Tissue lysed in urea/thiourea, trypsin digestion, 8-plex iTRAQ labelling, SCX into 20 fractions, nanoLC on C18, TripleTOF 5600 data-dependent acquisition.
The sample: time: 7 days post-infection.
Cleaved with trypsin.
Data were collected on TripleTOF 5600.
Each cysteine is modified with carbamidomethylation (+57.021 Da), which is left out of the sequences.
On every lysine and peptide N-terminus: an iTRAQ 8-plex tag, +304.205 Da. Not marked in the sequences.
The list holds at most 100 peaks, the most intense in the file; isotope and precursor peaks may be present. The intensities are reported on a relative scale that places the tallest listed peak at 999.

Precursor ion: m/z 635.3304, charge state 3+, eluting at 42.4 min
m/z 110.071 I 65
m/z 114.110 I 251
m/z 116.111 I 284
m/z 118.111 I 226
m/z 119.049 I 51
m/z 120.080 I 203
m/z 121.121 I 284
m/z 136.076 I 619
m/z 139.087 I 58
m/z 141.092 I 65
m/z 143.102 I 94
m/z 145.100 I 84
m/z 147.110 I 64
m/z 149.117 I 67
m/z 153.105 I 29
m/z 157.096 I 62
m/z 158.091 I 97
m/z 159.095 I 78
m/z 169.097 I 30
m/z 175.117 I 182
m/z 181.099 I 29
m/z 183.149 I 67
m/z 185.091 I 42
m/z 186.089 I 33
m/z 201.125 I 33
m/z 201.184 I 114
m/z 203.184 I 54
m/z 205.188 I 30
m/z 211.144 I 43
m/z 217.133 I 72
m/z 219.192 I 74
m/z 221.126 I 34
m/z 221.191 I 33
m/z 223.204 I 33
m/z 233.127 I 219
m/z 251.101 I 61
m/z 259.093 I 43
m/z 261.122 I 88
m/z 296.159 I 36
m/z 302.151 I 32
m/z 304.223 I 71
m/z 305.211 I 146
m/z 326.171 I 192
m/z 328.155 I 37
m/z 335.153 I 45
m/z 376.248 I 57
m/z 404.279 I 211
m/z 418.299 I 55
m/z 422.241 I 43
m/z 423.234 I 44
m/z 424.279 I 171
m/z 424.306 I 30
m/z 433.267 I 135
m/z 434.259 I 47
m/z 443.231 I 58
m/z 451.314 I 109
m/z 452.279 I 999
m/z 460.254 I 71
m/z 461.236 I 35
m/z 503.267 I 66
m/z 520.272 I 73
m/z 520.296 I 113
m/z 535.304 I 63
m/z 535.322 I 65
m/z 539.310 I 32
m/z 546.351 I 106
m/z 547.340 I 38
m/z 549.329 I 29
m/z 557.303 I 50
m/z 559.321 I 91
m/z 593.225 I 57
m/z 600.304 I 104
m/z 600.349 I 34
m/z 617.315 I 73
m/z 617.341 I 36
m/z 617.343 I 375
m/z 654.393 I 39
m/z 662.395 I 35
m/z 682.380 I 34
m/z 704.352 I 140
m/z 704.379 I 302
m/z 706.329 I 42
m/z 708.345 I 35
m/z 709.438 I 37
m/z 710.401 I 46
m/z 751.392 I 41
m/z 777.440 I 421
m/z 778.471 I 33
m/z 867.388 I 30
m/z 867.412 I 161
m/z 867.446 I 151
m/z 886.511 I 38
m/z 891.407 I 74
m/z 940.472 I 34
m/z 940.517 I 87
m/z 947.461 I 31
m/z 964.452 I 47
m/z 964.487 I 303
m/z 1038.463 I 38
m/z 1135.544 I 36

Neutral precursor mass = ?
The calculation (m/z − 1.00728) × 3 returns 1902.969 Da.

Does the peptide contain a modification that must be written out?
The answer is no.

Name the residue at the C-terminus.
R, arginine.

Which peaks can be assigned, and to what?
y1 175.117
y3 423.234
y4 520.296
y5 617.341
y6 704.379
y7 867.446
y8 964.487
b1 452.279
b2 549.329
b4 777.440
b5 940.517
y1-NH3 158.091
y4-NH3 503.267
y5-NH3 600.304
y8-NH3 947.461
a1 424.279
int SP-CO 157.096
int PI-CO 183.149
int SP 185.091
int PI 211.144
int YP-CO 233.127
int YS 251.101
int YP 261.122
int PPT 296.159
int PID 326.171
int PPTF 443.231
immonium Y 136.076
tag ion 305.211
reporter ion 114.110
reporter ion 116.111
reporter ion 118.111
reporter ion 121.121

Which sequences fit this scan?
FPIDYPYSPPTFR, very high, 99%

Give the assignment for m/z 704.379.
The peak at m/z 704.379 is assigned to y6, which represents the last 6 residues (SPPTFR), charge 1+.

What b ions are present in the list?
b1, b2, b4 and b5.

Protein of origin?
UBC core domain-containing protein (UBE2R2, A0ABI7XDL1), residues 64 to 76.

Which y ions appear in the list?
y1, y3, y4, y5, y6, y7 and y8.